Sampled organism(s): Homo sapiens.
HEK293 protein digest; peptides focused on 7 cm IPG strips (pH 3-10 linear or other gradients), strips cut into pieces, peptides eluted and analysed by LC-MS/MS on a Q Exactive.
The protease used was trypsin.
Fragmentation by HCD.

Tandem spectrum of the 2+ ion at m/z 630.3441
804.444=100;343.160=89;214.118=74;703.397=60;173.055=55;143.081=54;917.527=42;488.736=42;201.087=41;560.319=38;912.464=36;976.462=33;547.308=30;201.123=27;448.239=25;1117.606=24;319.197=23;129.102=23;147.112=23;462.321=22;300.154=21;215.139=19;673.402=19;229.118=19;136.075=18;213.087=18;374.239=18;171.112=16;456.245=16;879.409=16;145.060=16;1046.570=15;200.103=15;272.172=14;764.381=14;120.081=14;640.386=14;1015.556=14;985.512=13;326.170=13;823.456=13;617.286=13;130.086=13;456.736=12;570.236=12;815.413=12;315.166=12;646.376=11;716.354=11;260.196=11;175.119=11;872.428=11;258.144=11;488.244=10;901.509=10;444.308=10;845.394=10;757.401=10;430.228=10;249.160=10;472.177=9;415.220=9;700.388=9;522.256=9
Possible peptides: {"(carb)-VAEITGVVETAK": "99%"}
Modifications: carbamylation on the N-terminus
Calculated mass: 1258.6769 Da
Intensity explained: 53%
Cleavages seen: 10 of 11
Observed mass: 1258.674 Da
Residues whose order the peaks leave open: T10-A11
Assigned peaks: 804.44 is y8, 343.16 is b3, 214.12 is b2, 703.40 is y7, 143.08 is b1, 917.53 is y9, 201.09 is AE internal, 547.31 is y5, 201.12 is y2-NH3, 448.24 is y4, 1117.61 is y11, 319.20 is y3, 129.10 is y1-H2O, 147.11 is y1, 215.14 is IT internal, 229.12 is VE internal, 456.25 is b4, 1046.57 is y10, 130.09 is y1-NH3, 315.17 is a3, 646.38 is y6, 258.14 is TGV internal, 430.23 is y4-H2O, 415.22 is AEIT internal